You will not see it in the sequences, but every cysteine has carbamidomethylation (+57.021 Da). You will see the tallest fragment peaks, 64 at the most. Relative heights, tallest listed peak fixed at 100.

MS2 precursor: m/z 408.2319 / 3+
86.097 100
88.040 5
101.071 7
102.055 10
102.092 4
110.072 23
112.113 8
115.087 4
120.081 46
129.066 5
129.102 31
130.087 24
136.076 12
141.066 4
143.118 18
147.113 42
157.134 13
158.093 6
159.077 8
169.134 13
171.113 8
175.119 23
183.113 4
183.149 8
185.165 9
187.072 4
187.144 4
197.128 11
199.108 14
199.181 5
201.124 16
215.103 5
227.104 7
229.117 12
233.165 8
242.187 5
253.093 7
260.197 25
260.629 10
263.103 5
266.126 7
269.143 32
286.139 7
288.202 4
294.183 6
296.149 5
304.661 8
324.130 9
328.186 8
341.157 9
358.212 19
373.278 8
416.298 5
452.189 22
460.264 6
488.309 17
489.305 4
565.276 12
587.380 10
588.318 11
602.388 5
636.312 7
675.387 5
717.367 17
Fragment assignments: 86.097 (imm. L/I) | 147.113 (y1) | 129.102 (y1-H2O) | 260.197 (y2) | 130.087 (y1-NH3) | 110.072 (imm. H) | 452.189 (b4) | 143.118 (AV-CO internal) | 488.309 (y4) | 717.367 (b7-H2O) | 201.124 (DI-CO internal) | 229.117 (DI internal) | 565.276 (b5) | 587.380 (y5) | 324.130 (b3) | 171.113 (AV internal) | 373.278 (y3) | 159.077 (a2) | 328.186 (VDI internal) | 266.126 (HQ internal) | 286.139 (AVD internal) | 636.312 (b6) | 101.071 (imm. Q) | 253.093 (DH internal) | 215.103 (VD internal) | 88.040 (imm. D) | 242.187 (y2-H2O) | 187.072 (b2) | 187.144 (y3++)
Proposed peptide: ADHQIAVDILK (confident, 99%)
PTMs: none
Theoretical neutral mass: 1221.6717 Da
Error: +1.7 ppm
Explained intensity: 57%
Neutral mass: 1221.674 Da
Residues the ladder does not order: A1-D2

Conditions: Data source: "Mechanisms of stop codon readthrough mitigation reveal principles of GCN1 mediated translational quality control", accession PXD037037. Species in the dataset: Caenorhabditis elegans and Homo sapiens. Enzyme: trypsin. MS/MS on Q Exactive HF, fragmentation by HCD.